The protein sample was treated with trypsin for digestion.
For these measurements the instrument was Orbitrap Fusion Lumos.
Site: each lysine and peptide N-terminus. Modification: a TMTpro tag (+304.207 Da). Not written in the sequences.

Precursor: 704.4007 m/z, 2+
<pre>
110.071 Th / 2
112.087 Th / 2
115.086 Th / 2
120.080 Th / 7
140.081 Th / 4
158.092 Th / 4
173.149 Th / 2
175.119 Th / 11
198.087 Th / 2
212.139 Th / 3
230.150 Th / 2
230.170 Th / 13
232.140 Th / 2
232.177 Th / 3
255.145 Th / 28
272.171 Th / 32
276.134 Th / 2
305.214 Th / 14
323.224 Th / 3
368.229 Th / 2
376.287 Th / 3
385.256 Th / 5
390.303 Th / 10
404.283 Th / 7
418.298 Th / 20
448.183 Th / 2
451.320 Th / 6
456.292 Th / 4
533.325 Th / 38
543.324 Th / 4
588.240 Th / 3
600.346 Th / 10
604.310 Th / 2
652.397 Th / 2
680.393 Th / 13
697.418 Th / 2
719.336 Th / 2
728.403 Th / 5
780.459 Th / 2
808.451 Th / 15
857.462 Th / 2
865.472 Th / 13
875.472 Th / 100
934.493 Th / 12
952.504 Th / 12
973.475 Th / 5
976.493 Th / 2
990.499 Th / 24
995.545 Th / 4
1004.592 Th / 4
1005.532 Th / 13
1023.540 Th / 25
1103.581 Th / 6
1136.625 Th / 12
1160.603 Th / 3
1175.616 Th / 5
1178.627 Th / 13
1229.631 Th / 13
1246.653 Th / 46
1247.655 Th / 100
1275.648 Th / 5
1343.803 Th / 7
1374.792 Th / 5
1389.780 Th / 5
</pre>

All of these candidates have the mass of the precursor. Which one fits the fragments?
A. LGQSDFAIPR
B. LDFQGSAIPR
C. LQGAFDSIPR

LDFQGSAIPR, choice B. In terms of matched b and y ions, the counts are 9 for A, 17 for B and 7 for C.

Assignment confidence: 0.99
Assigned peaks: 875.47 -> y8 | 533.33 -> b2 | 272.17 -> y2 | 255.15 -> y2-NH3 | 1023.54 -> b7 | 990.50 -> y9 | 418.30 -> b1 | 808.45 -> b4 | 305.21 -> cleaved tag | 680.39 -> b3 | 865.47 -> b5 | 1005.53 -> b7-H2O | 952.50 -> b6 | 934.49 -> b6-H2O | 1136.63 -> b8 | 175.12 -> y1 | 390.30 -> a1 | 600.35 -> y6 | 120.08 -> immonium F | 385.26 -> y3 | 728.40 -> y7 | 973.48 -> y9-NH3 | 456.29 -> y4 | 158.09 -> y1-NH3 | 995.55 -> a7 | 543.32 -> y5 | 368.23 -> y3-NH3 | 112.09 -> immonium R-NH3 | 276.13 -> FQ internal | 652.40 -> a3 | 780.46 -> a4 | 857.46 -> y8-H2O | 448.18 -> DFQG internal